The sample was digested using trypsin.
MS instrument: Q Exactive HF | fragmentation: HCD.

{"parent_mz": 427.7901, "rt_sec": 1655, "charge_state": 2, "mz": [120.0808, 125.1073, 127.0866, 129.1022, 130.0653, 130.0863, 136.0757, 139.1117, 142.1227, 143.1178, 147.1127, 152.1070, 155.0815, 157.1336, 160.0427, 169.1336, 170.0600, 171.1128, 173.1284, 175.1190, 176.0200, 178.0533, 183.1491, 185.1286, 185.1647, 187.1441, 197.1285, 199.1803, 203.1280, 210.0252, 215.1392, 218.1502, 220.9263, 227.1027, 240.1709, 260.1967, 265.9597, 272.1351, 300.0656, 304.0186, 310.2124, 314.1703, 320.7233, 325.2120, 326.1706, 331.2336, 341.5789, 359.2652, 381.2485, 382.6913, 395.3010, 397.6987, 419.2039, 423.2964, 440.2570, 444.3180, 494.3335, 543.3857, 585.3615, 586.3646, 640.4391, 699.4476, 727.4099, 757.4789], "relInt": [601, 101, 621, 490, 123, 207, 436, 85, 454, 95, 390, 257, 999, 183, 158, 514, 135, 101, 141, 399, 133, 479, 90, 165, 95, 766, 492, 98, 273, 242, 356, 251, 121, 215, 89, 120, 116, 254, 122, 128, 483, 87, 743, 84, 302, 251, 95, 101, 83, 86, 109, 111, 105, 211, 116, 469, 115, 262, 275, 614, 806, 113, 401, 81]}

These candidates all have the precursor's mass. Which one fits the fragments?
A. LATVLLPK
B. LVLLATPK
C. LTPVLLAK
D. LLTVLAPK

Answer: C, LTPVLLAK.

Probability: 99%
Matched peaks: y6 at 640.4391, a2 at 187.1441, y6(2+) at 320.7233, b2-H2O at 197.1285, y1-H2O at 129.1022, int(PVL) at 310.2124, y4 at 444.3180, y1 at 147.1127, b2 at 215.1392, y5 at 543.3857, y3 at 331.2336, y2 at 218.1502, int(PVLL) at 423.2964, y1-NH3 at 130.0863, int(PVLLA) at 494.3335